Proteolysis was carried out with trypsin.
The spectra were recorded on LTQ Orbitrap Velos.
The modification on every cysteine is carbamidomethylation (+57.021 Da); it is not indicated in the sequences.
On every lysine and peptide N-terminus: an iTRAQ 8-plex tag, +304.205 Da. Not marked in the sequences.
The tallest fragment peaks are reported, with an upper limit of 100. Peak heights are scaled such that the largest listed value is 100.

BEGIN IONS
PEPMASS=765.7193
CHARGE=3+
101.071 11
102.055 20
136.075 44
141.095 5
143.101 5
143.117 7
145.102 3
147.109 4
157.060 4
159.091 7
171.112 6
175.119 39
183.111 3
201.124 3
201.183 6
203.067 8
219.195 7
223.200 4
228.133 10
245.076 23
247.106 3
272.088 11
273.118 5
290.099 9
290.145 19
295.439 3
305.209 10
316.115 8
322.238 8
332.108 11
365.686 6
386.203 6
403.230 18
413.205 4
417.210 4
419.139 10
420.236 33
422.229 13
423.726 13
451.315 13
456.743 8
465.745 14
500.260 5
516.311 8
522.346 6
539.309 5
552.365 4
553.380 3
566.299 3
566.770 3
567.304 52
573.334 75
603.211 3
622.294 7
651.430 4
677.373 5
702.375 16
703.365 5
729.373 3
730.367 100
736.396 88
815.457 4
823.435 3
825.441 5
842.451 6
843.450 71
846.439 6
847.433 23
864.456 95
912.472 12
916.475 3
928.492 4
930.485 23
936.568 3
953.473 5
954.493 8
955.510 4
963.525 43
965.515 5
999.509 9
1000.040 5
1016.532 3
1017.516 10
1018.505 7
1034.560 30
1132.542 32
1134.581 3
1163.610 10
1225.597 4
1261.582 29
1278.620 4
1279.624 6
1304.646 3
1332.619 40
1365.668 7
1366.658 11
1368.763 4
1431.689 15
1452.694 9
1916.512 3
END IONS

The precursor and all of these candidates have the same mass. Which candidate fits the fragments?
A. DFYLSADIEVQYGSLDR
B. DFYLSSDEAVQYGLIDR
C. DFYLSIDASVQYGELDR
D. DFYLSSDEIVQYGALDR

Candidate B, DFYLSSDEAVQYGLIDR.

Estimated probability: 99%
Peak identities: 175.119 y(1), 290.145 y(2), 403.230 y(3), 516.311 y(4), 573.334 y(5), 736.396 y(6), 864.456 y(7), 963.525 y(8), 1034.560 y(9), 1163.610 y(10), 1278.620 y(11), 1365.668 y(12), 1452.694 y(13), 420.236 b(1), 567.304 b(2), 730.367 b(3), 843.450 b(4), 930.485 b(5), 1017.516 b(6), 1132.542 b(7), 1261.582 b(8), 1332.619 b(9), 1431.689 b(10), 273.118 y(2)-NH3, 386.203 y(3)-NH3, 846.439 y(7)-H2O, 847.433 y(7)-NH3, 423.726 y(7)-H2O++, 825.441 b(4)-H2O, 912.472 b(5)-H2O, 999.509 b(6)-H2O, 539.309 a(2), 702.375 a(3), 815.457 a(4), 143.117 int AV-CO, 171.112 int AV, 183.111 int LS-H2O, 201.124 int LS, 203.067 int SD, 228.133 int VQ, 245.076 int DE, 272.088 int SSD-H2O, 290.099 int SSD, 316.115 int DEA, 332.108 int SDE, 419.139 int SSDE, 101.071 imm. Q, 102.055 imm. E, 136.075 imm. Y, 305.209 intact tag, 1279.624 y(11) M+1